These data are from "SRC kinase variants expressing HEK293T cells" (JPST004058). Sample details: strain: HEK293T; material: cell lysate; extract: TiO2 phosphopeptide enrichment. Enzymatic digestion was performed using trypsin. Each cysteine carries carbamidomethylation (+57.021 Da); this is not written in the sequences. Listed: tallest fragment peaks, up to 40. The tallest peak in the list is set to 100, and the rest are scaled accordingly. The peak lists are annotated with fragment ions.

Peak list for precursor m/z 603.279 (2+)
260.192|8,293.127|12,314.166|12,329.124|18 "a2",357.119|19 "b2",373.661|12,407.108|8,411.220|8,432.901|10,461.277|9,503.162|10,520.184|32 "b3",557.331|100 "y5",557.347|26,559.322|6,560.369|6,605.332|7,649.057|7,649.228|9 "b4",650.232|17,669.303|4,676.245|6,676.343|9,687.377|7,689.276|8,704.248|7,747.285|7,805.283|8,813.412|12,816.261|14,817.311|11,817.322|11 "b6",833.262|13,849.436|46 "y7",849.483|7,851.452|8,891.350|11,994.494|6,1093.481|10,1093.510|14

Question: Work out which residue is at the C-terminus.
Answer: Lysine, written K.

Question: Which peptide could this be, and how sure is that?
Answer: {"LY[Phospho]YEPAELK": "high"}

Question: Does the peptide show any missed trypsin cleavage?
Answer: None.